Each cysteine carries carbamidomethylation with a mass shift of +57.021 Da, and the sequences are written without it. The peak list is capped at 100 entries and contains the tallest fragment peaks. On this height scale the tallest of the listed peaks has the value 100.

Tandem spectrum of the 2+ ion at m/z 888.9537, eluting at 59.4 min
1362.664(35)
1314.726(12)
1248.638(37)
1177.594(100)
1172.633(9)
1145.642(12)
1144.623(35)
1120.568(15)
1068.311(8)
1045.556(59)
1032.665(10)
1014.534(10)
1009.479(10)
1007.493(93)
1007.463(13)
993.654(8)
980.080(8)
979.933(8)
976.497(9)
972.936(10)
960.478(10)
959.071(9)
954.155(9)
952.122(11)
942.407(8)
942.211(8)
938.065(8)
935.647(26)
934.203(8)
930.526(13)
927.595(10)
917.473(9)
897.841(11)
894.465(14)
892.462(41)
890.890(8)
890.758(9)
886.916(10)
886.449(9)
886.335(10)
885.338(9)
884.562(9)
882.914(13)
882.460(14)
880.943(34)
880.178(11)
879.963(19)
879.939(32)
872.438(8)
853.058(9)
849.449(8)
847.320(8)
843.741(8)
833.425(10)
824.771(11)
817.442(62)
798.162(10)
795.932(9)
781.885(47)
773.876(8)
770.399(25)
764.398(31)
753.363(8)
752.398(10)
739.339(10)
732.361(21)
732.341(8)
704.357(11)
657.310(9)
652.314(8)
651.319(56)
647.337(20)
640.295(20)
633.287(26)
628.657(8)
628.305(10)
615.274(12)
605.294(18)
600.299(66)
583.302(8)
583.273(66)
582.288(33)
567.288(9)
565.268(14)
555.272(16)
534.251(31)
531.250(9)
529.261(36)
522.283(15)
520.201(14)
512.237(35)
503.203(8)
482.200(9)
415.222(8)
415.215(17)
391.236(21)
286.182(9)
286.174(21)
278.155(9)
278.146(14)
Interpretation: TLAENAGLDQIEMLMK (confidence 0.99)
Chemical formula: C75H129N19O26S2
Monoisotopic mass: 1775.8798 Da
Mass error: +7.4 ppm
Share of listed intensity explained: 47%
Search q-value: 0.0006
Precursor neutral mass: 1775.893 Da
Stretches of unproven order: T1-L2, M15-K16
Fragment matches:
278.155: y2
286.174: b3
391.236: y3
415.222: b4
512.237: b5-NH3
522.283: y4
529.261: b5
582.288: b6-H2O
583.273: b6-NH3
600.299: b6
640.295: b7-NH3
651.319: y5
657.310: b7
752.398: b8-H2O
753.363: b8-NH3
764.398: y6
770.399: b8
781.885: y14++
879.939: prec-H2O++
892.462: y7
1007.493: y8
1120.568: y9
1177.594: y10
1248.638: y11
1362.664: y12

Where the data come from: The sample was prepared from Candidatus Lokiarchaeum ossiferum. Sample conditions: material: formaldehyde-crosslinked cell lysate; treatment: IgG beads (control); extract: immunoprecipitation, on-bead digest. Protease: trypsin. Measurements were performed with timsTOF HT as the instrument.